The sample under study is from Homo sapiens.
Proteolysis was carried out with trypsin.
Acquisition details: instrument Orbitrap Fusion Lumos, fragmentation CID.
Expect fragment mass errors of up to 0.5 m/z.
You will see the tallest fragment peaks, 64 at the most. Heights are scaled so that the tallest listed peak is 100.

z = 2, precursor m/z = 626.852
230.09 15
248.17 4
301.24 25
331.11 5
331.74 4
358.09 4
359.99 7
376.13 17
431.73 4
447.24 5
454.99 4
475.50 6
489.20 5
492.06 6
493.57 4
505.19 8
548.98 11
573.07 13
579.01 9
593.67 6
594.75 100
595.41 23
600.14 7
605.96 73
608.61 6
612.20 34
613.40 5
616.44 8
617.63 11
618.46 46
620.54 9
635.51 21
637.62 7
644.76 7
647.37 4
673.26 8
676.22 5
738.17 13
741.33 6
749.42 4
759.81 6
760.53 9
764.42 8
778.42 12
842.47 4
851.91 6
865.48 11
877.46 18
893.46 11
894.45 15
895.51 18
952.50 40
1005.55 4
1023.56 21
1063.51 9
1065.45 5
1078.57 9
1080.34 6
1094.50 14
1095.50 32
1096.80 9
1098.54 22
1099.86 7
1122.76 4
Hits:
- [TMT6plex]-ASTEC[Carbamidomethyl]VK[TMT6plex] (99%)
PTMs: a TMT 6/10/11-plex tag on the N-terminus, carbamidomethylation on C5 and a TMT 6/10/11-plex tag on K7
Chemical formula: C47[13C]8H95N11[15N]2O17S
Calculated mass: 1251.6899 Da
Matched intensity: 17%
Order taken from the database: none
Fragment annotation:
475.50  y(2)
635.51  y(3)
764.42  y(4)
865.48  y(5)
952.50  y(6)
301.24  b(1)
489.20  b(3)
778.42  b(5)
877.46  b(6)